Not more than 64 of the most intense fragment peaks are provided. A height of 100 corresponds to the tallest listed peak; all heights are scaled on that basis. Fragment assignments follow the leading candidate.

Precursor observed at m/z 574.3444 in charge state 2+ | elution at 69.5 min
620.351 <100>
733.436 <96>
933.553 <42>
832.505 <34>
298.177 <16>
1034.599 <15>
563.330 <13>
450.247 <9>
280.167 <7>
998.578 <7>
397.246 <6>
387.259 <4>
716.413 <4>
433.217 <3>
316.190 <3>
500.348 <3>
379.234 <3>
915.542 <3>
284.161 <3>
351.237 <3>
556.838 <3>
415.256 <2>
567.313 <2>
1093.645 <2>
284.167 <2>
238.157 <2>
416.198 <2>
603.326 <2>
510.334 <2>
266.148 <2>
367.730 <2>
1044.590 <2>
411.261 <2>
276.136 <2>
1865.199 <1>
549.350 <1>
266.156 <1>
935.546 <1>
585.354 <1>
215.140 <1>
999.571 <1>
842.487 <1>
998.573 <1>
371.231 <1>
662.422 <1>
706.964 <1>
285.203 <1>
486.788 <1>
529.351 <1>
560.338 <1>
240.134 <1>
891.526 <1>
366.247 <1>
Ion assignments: 450.247 y3 +FQR, 563.330 y4 +I, 620.351 y5 +G, 733.436 y6 +L, 832.505 y7 +V, 933.553 y8 +T, 1034.599 y9 +T, 215.140 b2 +LT, 316.190 b3 +T, 415.256 b4 +V, 433.217 y3-NH3, 603.326 y5-NH3, 716.413 y6-NH3, 915.542 y8-H2O, 298.177 b3-H2O, 397.246 b4-H2O, 510.334 b5-H2O, 387.259 a4, 276.136 internal FQ, 371.231 internal TVLG
Candidates:
1. LTTVLGIFQR (about even)
2. ITTVLGIFQR (about even)

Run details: Species: Adineta vaga. The sample: material: whole animal soluble protein extract. Enzyme: trypsin. MS used: timsTOF Pro.